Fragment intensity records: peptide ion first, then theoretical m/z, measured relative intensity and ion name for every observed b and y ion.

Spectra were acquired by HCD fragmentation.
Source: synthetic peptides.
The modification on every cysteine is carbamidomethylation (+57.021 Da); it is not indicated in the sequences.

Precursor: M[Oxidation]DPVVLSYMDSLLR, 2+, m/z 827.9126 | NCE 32
175.119 [95] = y1
263.070 [308] = b2
288.203 [36] = y2
360.122 [136] = b3
459.191 [336] = b4
488.319 [240] = y4
558.259 [205] = b5
603.346 [78] = y5
671.343 [68] = b6
696.881 [74] = y12 2+
734.387 [151] = y6
897.450 [260] = y7
984.482 [837] = y8
1097.566 [1000] = y9
1196.634 [684] = y10
1295.703 [118] = y11
1392.755 [315] = y12
1507.782 [26] = y13

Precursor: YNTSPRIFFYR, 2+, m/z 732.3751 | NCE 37
175.119 [1000] = y1
278.114 [737] = b2
338.182 [131] = y2
379.161 [159] = b3
466.193 [11] = b4
485.251 [148] = y3
499.782 [233] = y7 2+
543.298 [145] = y8 2+
593.822 [123] = y9 2+
632.319 [307] = y4
650.844 [94] = y10 2+
719.347 [122] = b6
745.403 [300] = y5
832.431 [51] = b7
979.500 [124] = b8
998.557 [38] = y7
1085.589 [11] = y8
1126.568 [223] = b9
1186.637 [13] = y9
1289.631 [88] = b10

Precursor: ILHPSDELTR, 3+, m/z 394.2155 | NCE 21
138.587 [6] = y2 2+
175.119 [94] = y1
195.129 [85] = y3 2+
227.175 [34] = b2
259.650 [5] = y4 2+
274.663 [59] = b5 2+
276.167 [679] = y2
317.164 [6] = y5 2+
332.177 [165] = b6 2+
364.234 [305] = b3
389.251 [616] = y3
396.698 [166] = b7 2+
409.206 [436] = y7 2+
453.240 [22] = b8 2+
477.736 [337] = y8 2+
518.293 [189] = y4
534.278 [1000] = y9 2+
548.319 [37] = b5
633.320 [130] = y5
663.346 [215] = b6
720.352 [74] = y6
792.389 [342] = b7
817.405 [792] = y7
905.473 [6] = b8

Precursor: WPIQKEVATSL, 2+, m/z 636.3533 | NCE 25
132.102 [167] = y1
219.134 [799] = y2
284.139 [211] = b2
320.182 [320] = y3
391.219 [164] = y4
397.223 [200] = b3
441.248 [24] = b7 2+
476.766 [70] = b8 2+
490.287 [43] = y5
494.787 [82] = y9 2+
525.282 [103] = b4
527.290 [346] = b9 2+
543.314 [1000] = y10 2+
570.806 [485] = b10 2+
619.330 [130] = y6
653.377 [56] = b5
747.425 [163] = y7
782.420 [72] = b6
875.483 [339] = y8
881.488 [273] = b7
952.525 [519] = b8
988.567 [451] = y9
1053.573 [454] = b9
1085.620 [633] = y10
1140.605 [74] = b10

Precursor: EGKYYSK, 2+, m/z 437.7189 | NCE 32
147.113 [783] = y1
187.071 [24] = b2
234.145 [1000] = y2
315.166 [62] = b3
344.687 [77] = y5 2+
373.198 [194] = y6 2+
397.208 [592] = y3
478.230 [115] = b4
560.271 [640] = y4
641.293 [36] = b5
688.366 [98] = y5
728.325 [125] = b6
745.388 [181] = y6

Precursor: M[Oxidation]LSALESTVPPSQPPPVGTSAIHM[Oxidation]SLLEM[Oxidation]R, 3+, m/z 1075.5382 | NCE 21
261.127 [4] = b2
348.159 [4] = b3
419.196 [4] = b4
532.280 [18] = b5
661.323 [22] = b6
748.355 [15] = b7
849.402 [20] = b8
885.948 [6] = y16 2+
934.474 [106] = y17 2+
948.471 [125] = b9
998.503 [5] = y18 2+
1090.546 [18] = y20 2+
1139.072 [1000] = y21 2+
1188.606 [47] = y22 2+
1239.130 [28] = y23 2+
1282.646 [42] = y24 2+
1347.167 [26] = y25 2+
1357.667 [17] = b13
1403.709 [15] = y26 2+
1439.228 [5] = y27 2+

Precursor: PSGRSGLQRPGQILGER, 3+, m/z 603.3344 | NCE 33
175.119 [1000] = y1
185.092 [129] = b2
304.162 [43] = y2
361.183 [65] = y3
398.215 [122] = b4
435.246 [257] = y8 2+
470.260 [727] = b9 2+
474.267 [169] = y4
547.297 [104] = b11 2+
577.325 [76] = y10 2+
611.326 [121] = b12 2+
655.352 [118] = b7
662.378 [92] = y12 2+
667.868 [154] = b13 2+
705.894 [369] = y13 2+
715.410 [64] = y6
724.410 [248] = b14 2+
752.921 [135] = b15 2+
772.431 [100] = y7
783.411 [145] = b8
817.442 [838] = b16 2+
869.484 [694] = y8

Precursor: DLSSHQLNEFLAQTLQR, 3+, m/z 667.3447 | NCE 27
175.119 [113] = y1
229.118 [84] = b2
303.178 [136] = y2
316.150 [13] = b3
323.188 [43] = y5 2+
358.706 [44] = y6 2+
415.248 [49] = y7 2+
416.262 [167] = y3
448.217 [46] = b8 2+
488.782 [23] = y8 2+
512.738 [356] = b9 2+
517.309 [420] = y4
540.241 [23] = b5
586.273 [216] = b10 2+
610.325 [14] = y10 2+
642.815 [100] = b11 2+
645.368 [561] = y5
668.300 [133] = b6
678.333 [37] = b12 2+
716.405 [1000] = y6
742.362 [4] = b13 2+
781.384 [114] = b7
792.886 [35] = b14 2+
799.426 [11] = y13 2+
829.489 [387] = y7
842.942 [7] = y14 2+
849.428 [5] = b15 2+
886.458 [53] = y15 2+
895.427 [85] = b8
976.557 [82] = y8
1024.469 [411] = b9
1105.600 [24] = y9
1171.538 [295] = b10
1219.643 [6] = y10
1284.622 [66] = b11
1332.727 [4] = y11
1355.659 [38] = b12

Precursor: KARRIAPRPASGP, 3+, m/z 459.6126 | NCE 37
116.071 [1000] = y1
173.092 [699] = y2
200.139 [6] = b2
256.674 [182] = b4 2+
260.124 [46] = y3
313.216 [22] = b5 2+
331.161 [9] = y4
341.188 [6] = y7 2+
348.735 [31] = b6 2+
356.240 [25] = b3
397.261 [15] = b7 2+
428.214 [53] = y5
475.312 [36] = b8 2+
511.299 [39] = y10 2+
512.342 [12] = b4
523.838 [8] = b9 2+
559.357 [35] = b10 2+
584.315 [24] = y6
589.349 [21] = y11 2+
602.873 [12] = b11 2+
624.868 [29] = y12 2+
631.384 [24] = b12 2+
681.368 [126] = y7
696.463 [4] = b6
752.405 [50] = y8
793.516 [7] = b7
865.489 [63] = y9

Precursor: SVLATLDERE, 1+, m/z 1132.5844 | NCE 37
148.060 [38] = y1
187.108 [376] = b2
300.192 [426] = b3
304.162 [826] = y2
371.229 [158] = b4
433.204 [1000] = y3
472.277 [54] = b5
548.231 [51] = y4
661.315 [31] = y5
762.363 [26] = y6
833.400 [31] = y7
946.484 [10] = y8
985.531 [50] = b9

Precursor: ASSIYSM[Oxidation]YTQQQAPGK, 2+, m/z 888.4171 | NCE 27
147.113 [93] = y1
159.076 [16] = b2
204.134 [101] = y2
246.108 [64] = b3
301.187 [1000] = y3
359.193 [104] = b4
372.224 [278] = y4
500.283 [122] = y5
522.256 [49] = b5
584.277 [27] = y10 2+
627.793 [27] = y11 2+
628.341 [84] = y6
709.324 [77] = y12 2+
756.400 [91] = y7
857.448 [221] = y8
919.387 [27] = b8
1020.511 [205] = y9
1167.546 [91] = y10
1254.578 [357] = y11
1417.642 [266] = y12
1475.647 [76] = b13